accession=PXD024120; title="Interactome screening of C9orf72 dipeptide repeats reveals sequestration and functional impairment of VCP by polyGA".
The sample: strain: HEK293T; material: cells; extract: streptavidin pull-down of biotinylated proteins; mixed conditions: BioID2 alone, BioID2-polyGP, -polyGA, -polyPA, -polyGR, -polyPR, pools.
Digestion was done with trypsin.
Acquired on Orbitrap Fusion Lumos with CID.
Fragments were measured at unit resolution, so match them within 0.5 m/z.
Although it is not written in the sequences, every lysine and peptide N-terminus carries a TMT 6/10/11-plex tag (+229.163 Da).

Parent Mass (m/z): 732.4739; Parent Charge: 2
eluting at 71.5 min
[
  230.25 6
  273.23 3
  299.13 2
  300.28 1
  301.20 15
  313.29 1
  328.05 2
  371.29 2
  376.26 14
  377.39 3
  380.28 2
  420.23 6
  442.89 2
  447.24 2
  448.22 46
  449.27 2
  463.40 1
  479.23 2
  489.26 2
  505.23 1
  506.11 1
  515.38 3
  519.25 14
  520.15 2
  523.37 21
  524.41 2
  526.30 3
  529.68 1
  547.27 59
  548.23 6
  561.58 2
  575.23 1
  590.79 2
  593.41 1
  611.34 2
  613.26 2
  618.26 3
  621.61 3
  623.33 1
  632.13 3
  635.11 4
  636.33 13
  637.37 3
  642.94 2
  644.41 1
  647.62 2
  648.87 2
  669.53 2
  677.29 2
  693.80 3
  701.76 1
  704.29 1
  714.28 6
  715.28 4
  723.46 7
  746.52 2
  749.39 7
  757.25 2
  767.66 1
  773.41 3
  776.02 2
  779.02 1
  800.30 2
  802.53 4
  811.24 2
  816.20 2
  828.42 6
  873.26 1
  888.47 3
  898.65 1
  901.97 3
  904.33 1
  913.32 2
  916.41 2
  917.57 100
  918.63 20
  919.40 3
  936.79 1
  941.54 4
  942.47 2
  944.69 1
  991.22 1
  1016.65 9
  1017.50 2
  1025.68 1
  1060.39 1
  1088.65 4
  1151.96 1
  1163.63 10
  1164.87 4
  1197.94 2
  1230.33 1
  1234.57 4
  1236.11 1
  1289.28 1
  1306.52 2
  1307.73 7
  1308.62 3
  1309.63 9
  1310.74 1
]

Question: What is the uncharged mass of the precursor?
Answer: It is 1462.933 Da, since (m/z − 1.00728) × 2 gives that value.

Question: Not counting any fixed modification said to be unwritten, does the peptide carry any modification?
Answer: No modifications to list.

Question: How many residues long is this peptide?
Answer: 9 amino acid residues.

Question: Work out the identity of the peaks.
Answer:
917.57 → y6
547.27 → b3
448.22 → b2
523.37 → y2
918.63 → y6 13C
301.20 → b1
519.25 → a3
376.26 → y1
636.33 → y3
1163.63 → y8
1016.65 → y7
723.46 → precursor-H2O++
749.39 → y4
548.23 → b3 13C
828.42 → b6
420.23 → a2
941.54 → b7
1088.65 → b8
802.53 → y5-H2O
637.37 → y3 13C
273.23 → a1
377.39 → y1 13C
449.27 → b2 13C
1017.50 → y7 13C
524.41 → y2 13C
942.47 → b7 13C

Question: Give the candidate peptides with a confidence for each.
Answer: AFVPAILFK (prob. 0.99)

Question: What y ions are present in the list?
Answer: y1, y2, y3, y4, y6, y7 and y8.